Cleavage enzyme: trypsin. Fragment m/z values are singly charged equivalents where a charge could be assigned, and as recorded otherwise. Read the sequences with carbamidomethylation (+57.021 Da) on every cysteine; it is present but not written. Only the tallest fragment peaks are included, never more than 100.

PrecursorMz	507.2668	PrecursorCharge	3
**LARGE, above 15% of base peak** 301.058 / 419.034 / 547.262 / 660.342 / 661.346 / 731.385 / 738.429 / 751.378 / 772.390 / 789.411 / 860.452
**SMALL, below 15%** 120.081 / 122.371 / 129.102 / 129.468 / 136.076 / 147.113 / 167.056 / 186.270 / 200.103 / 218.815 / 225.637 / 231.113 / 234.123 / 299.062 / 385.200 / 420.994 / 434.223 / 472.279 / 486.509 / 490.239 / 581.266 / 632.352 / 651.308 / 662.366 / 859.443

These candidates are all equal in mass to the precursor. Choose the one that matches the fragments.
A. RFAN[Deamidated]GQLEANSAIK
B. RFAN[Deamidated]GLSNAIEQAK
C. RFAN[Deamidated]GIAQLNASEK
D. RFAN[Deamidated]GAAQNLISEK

C, namely RFAN[Deamidated]GIAQLNASEK.

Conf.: 0.95
Assignments:
- 120.08: F immonium
- 129.10: y1-H2O
- 147.11: y1
- 200.10: internal AQ
- 434.22: y4
- 490.24: b4
- 547.26: b5
- 632.35: a6
- 660.34: b6
- 661.35: y6
- 731.39: b7
- 772.39: y7-NH3
- 789.41: y7
- 859.44: b8
- 860.45: y8